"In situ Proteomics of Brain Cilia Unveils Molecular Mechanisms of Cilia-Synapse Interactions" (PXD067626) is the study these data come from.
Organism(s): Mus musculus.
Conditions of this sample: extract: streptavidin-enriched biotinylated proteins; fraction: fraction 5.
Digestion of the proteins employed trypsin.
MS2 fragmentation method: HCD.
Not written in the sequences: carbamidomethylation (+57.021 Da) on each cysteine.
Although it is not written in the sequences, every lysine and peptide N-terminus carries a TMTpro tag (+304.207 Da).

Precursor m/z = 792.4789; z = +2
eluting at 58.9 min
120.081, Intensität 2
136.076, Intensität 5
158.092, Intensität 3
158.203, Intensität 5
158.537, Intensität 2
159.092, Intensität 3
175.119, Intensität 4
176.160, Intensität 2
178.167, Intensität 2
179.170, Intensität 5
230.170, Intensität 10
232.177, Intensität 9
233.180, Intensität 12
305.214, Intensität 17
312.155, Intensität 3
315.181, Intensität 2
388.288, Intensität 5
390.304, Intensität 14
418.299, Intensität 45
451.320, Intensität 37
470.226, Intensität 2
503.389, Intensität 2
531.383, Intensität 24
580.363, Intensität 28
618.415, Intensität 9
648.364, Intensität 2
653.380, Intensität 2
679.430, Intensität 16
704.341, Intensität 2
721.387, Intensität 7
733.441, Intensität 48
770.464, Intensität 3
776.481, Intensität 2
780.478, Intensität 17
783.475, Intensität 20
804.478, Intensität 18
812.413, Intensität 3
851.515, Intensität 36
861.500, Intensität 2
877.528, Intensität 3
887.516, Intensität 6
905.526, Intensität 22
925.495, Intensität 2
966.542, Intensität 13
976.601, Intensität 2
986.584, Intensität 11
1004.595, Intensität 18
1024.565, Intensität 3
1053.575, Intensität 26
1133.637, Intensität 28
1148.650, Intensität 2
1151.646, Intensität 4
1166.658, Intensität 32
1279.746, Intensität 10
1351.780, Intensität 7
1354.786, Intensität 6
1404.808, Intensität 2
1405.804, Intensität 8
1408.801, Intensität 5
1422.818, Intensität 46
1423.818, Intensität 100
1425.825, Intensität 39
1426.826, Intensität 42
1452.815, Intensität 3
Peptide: LLSDATVEK (prob. 99%)
PTMs: only the fixed ones
Chemical formula: C58[13C]14H124N12[15N]4O22
Bond coverage: 8 of 8
Protein's organism: Mus musculus
Neutral mass: 1582.943 Da
Assignments: 305.214 -> tag ion, 390.304 -> a1, 418.299 -> b1, 451.320 -> y1, 503.389 -> a2, 531.383 -> b2, 580.363 -> y2, 618.415 -> b3, 679.430 -> y3, 733.441 -> b4, 776.481 -> a5, 780.478 -> y4, 783.475 -> precursor-H2O++, 804.478 -> b5, 851.515 -> y5, 877.528 -> a6, 887.516 -> b6-H2O, 905.526 -> b6, 966.542 -> y6, 976.601 -> a7, 986.584 -> b7-H2O, 1004.595 -> b7, 1053.575 -> y7, 1133.637 -> b8, 1148.650 -> y8-H2O, 1166.658 -> y8